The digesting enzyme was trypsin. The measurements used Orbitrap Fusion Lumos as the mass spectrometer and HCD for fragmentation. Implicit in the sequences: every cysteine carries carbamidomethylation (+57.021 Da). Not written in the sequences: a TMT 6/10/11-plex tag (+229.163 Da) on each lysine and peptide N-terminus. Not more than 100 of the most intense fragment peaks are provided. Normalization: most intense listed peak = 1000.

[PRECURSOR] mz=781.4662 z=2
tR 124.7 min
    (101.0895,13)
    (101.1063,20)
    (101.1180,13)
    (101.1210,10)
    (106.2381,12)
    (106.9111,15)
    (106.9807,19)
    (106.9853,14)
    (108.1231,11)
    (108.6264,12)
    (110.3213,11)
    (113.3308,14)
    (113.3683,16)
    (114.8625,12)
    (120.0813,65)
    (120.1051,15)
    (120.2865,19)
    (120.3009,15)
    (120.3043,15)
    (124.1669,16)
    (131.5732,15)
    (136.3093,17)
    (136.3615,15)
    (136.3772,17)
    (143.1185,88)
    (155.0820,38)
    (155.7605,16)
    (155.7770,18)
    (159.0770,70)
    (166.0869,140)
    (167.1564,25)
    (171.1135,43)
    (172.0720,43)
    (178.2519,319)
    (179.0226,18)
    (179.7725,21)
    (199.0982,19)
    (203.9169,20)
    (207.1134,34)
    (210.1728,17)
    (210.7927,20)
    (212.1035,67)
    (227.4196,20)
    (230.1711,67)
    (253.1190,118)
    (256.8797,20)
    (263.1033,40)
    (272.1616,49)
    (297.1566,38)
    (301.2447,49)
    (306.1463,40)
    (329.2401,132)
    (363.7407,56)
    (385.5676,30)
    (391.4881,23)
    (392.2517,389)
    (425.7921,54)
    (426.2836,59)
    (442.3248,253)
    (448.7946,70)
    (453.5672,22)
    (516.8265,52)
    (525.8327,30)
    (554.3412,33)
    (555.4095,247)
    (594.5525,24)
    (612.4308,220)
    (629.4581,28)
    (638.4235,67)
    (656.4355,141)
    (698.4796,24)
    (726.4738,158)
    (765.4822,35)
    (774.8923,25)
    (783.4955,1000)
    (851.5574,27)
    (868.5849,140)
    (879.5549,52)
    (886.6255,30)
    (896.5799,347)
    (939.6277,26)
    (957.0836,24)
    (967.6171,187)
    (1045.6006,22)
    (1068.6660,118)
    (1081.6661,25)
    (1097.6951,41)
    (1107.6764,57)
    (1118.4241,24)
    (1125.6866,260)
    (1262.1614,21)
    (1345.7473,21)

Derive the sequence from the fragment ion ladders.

Precursor at m/z 781.4662 and 2+, hence neutral mass 1560.918 Da.

The b series is read from the N-terminus and starts from a proton (1.007):
b1 329.2401: +328.2328 = V with the terminal +229.16
b2 442.3248: +113.0847 = L/I
b3 555.4095: +113.0847 = L/I
b4 612.4308: +57.0213 = G
b5 726.4738: +114.0430 = N
b6 783.4955: +57.0217 = G
b7 896.5799: +113.0844 = L/I
b8 967.6171: +71.0372 = A
b9 1068.6660: +101.0489 = T
b10 1125.6866: +57.0206 = G
From the final b ion to the full peptide (MH+, water subtracted): 418.23 = unidentified residues

Reading, N- to C-terminus: VLLGNGLATG<418.23> (unresolved stretches are given as masses). I and L are not distinguished.

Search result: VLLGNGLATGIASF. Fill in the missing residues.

IASF accounts for the 418.23 gap (calc. 418.222).
Total: 1560.908 Da calculated, 1560.918 Da from the precursor.

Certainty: almost certain
Peak annotations: 783.50: b6+, 896.58: b7+, 1125.69: b10+, 442.32: b2+, 555.41: b3+, 612.43: b4+, 967.62: b8+, 726.47: b5+, 868.58: a7+, 166.09: y1+, 329.24: b1+, 253.12: y2+, 1068.67: b9+, 143.12: internal LG-CO, 159.08: internal TG, 230.17: cleaved tag, 120.08: imm. F, 1107.68: b10-H2O+, 879.55: b7-NH3+, 272.16: internal TGI, 301.24: a1+, 171.11: internal LG, 172.07: internal GN, 1097.70: a10+, 306.15: y3-H2O+, 765.48: b6-H2O+, 939.63: a8+, 698.48: a5+